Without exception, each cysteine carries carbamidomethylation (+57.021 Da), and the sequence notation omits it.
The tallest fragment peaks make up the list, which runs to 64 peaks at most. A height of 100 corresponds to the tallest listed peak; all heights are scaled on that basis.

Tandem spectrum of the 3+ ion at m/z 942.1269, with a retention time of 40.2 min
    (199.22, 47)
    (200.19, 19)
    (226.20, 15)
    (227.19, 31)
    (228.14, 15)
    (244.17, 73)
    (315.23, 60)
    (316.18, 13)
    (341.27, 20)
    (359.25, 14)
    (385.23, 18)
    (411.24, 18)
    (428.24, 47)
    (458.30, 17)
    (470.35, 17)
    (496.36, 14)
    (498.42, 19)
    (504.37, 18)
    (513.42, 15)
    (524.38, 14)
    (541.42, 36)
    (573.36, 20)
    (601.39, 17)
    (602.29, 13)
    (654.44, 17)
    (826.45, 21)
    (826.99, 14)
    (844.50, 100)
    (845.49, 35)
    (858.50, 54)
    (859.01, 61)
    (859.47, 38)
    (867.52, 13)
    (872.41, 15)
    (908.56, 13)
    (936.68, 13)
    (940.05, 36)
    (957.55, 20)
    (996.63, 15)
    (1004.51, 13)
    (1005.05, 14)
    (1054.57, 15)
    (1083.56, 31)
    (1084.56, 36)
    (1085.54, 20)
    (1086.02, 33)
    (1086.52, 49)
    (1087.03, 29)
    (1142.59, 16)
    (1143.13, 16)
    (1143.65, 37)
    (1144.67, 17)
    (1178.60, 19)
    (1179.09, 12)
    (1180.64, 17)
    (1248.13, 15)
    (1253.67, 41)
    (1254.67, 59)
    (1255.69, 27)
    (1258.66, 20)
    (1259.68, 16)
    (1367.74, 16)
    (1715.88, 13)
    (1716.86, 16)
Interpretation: LINEAIYEYPNM(ox)VDWIPKDEMPK
Est. probability: 0.99
Next best: n/a
Modifications: oxidation on M12 | Mass error: +3.2 ppm | Matched intensity: 46% | Bonds covered: 14 of 22 | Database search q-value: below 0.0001 | Source protein: Myo-inositol-1-phosphate synthase (Nmar_0649, A9A3B6) | Residues: 66-88 | Species: Nitrosopumilus maritimus
Ion assignments:
844.50  y7
244.17  y2
858.50  y14++
199.22  a2
1143.65  y9
541.42  b5
940.05  y15++
845.49  y7 M+1
1086.02  y17++
227.19  b2
826.45  y7-H2O
341.27  b3
1258.66  y10
957.55  y8
504.37  y4
1144.67  y9 M+1
601.39  y5-H2O
470.35  b4
654.44  b6
1259.68  y10 M+1
1142.59  y18++
1716.86  y14 M+1
226.20  y2-H2O
524.38  b5-NH3
1004.51  y16++
1715.88  y14

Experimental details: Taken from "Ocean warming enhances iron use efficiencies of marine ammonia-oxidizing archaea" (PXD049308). The sample was taken from Nitrosopumilus maritimus SCM1. Recorded for this sample: strain: SCM1; material: whole cells; medium: trace metal clean medium with 1 mM ammonia. Enzyme used for proteolysis: trypsin. Acquisition instrument: Orbitrap Fusion. Expect fragment mass errors of up to 0.5 m/z.